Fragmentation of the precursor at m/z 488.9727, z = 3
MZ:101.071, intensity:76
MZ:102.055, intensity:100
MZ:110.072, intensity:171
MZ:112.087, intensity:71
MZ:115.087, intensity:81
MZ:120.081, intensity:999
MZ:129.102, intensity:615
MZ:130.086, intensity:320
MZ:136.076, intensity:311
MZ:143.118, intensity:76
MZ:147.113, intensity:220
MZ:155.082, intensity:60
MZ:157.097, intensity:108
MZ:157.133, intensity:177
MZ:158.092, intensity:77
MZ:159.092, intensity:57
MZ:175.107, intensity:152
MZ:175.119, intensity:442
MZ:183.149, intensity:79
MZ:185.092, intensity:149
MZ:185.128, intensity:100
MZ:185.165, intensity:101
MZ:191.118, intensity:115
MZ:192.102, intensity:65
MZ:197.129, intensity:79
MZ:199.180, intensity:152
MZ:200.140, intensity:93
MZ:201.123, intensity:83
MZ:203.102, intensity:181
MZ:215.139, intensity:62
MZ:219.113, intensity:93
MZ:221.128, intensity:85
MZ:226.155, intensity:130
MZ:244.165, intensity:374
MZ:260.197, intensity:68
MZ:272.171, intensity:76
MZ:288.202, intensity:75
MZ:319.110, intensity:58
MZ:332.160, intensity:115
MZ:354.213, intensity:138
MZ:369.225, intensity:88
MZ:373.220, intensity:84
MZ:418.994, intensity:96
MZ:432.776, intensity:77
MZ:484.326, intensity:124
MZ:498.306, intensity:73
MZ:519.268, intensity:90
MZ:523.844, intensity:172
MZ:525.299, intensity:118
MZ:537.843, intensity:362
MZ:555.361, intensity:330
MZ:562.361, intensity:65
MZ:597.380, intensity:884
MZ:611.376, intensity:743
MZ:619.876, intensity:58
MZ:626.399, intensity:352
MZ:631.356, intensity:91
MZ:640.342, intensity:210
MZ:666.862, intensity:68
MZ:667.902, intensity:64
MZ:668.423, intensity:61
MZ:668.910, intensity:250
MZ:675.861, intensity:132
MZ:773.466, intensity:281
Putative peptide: LIDRPIRPLFPK (99%)
Modified residues: none
Calculated monoisotopic mass: 1463.8977 Da
Matched intensity: 38%
Cleavages seen: 7 of 11
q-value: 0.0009
Observed mass: 1463.896 Da
Fragment matches:
- imm. R-NH3, 112.087
- imm. F, 120.081
- y(1)-H2O, 129.102
- y(1)-NH3, 130.086
- y(1), 147.113
- a(2), 199.180
- y(2)-H2O, 226.155
- y(2), 244.165
- b(7) 2+, 432.776
- b(4), 498.306
- b(9) 2+, 537.843
- y(9) 2+, 562.361
- b(10) 2+, 611.376
- y(10) 2+, 619.876
- y(11)-NH3 2+, 667.902

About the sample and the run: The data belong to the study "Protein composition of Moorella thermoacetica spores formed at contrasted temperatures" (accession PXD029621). This sample is of Moorella thermoacetica ATCC 39073 origin. The study asks how sporulation temperature affects the structure and protein composition of Moorella thermoacetica spores. Spores were produced at the optimal (55 °C) or low-limit (45 °C) temperature, and total spore protein extracts were compared by label-free shotgun proteomics on three biological replicates per temperature. Conditions of this sample: strain: ATCC 39073; material: spores; treatment: sporulation at 55 °C; medium: meat liver agar; extract: total spore protein extract. The digestion used trypsin. The measurements used Exactive Plus as the mass spectrometer and HCD for fragmentation.